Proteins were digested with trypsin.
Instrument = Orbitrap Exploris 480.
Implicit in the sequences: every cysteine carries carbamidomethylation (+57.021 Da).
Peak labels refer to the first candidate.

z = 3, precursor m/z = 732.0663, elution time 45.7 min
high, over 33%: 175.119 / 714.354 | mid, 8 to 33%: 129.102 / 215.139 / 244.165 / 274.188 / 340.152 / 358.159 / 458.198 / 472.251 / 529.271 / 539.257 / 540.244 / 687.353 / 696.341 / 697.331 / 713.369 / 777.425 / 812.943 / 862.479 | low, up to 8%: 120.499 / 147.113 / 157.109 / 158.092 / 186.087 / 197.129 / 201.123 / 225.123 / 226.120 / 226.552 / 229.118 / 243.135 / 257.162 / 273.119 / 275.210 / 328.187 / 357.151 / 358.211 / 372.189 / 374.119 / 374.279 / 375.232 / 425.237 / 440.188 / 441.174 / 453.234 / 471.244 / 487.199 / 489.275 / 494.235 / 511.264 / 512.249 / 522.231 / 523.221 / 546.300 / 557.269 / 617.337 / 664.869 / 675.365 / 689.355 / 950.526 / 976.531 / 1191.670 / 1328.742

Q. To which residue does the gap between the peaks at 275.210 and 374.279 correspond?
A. Measured gap 99.069 versus residue mass 99.068: a match to valine (V).

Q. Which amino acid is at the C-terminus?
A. The residue is lysine (K).

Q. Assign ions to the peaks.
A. y1-H2O at 129.102, y1 at 147.113, a2 at 215.139, b2-H2O at 225.123, b2 at 243.135, y2 at 275.210, internal DIV at 328.187, b3-H2O at 340.152, b3 at 358.159, y3 at 374.279, b4-H2O at 453.234, b4 at 471.244, y12^2 at 664.869, y6 at 675.365, b13-H2O^2 at 687.353, y14^2 at 777.425, y15^2 at 812.943, y16^2 at 862.479, y8 at 950.526, y18^2 at 976.531, y11 at 1191.670, y12 at 1328.742

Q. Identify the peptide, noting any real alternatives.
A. EIDIVAPQHGAIFKGEDVKK, probability 99%